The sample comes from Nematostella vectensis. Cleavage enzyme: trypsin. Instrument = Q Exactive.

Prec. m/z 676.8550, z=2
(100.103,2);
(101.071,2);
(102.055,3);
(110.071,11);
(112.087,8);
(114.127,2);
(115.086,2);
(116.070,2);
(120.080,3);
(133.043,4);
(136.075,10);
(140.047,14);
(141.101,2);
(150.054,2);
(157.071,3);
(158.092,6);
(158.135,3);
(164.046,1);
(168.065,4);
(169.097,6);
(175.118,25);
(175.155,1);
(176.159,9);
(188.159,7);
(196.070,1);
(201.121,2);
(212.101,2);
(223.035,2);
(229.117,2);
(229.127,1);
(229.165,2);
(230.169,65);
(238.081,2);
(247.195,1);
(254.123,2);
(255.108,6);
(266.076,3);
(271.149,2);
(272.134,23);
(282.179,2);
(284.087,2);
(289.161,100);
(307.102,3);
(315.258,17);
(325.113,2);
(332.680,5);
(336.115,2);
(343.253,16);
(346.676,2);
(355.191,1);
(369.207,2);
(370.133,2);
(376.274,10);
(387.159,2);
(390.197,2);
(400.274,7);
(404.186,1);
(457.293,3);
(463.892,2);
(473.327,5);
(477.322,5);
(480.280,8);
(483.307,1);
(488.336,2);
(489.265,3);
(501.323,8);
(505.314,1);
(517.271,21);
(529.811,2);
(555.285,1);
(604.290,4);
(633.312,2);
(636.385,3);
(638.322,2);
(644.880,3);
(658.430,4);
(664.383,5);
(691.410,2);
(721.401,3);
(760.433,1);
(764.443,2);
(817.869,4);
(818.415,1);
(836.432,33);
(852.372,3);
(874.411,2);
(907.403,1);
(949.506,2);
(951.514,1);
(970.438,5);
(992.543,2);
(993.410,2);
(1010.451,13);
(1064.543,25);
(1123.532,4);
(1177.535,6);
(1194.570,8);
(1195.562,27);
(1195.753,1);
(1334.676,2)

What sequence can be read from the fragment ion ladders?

Precursor m/z 676.8550, charge 2+, neutral mass 1351.695 Da.

y-ion series, C-terminus onward, starting at 19.018 (water plus a proton):
y1 175.118: +156.100 = R
y2 289.161: +114.043 = N
y3 404.186: +115.025 = D
y4 517.271: +113.085 = L/I
y? 1010.451: +493.180 = a gap of unknown composition
The whole peptide (MH+) lies 342.25 above the last y ion, matching L/I with the terminal +229.16

b ions read from the N-terminal end; the starting point is a proton (1.007):
b1 343.253: +342.246 = L/I with the terminal +229.16
b2 400.274: +57.021 = G
b3 501.323: +101.049 = T
b4 664.383: +163.060 = Y
b5 721.401: +57.018 = G
b6 836.432: +115.031 = D
b8 1064.543: +228.111 = a mass that would fit D + L/I, or E + V, or M + P
Going from the last b ion to the whole peptide (MH+ minus water): 270.15 = a mass that would fit N + R

[TMT6plex]-IGTYGDLDNR is the matched peptide, and its calculated mass is 1351.693 Da. The masses do not tell L from I, so that choice is not read from the ladders.

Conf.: 0.99
Matched peaks: 175.118 -> y1+ | 289.161 -> y2+ | 404.186 -> y3+ | 517.271 -> y4+ | 1010.451 -> y9+ | 343.253 -> b1+ | 400.274 -> b2+ | 501.323 -> b3+ | 664.383 -> b4+ | 721.401 -> b5+ | 836.432 -> b6+ | 1064.543 -> b8+ | 158.092 -> y1-NH3+ | 271.149 -> y2-H2O+ | 272.134 -> y2-NH3+ | 387.159 -> y3-NH3+ | 483.307 -> b3-H2O+ | 818.415 -> b6-H2O+ | 315.258 -> a1+ | 473.327 -> a3+ | 636.385 -> a4+ | 201.121 -> internal DL-CO | 229.117 -> internal DL | 336.115 -> internal YGD | 112.087 -> immonium R-NH3 | 136.075 -> immonium Y | 230.169 -> tag ion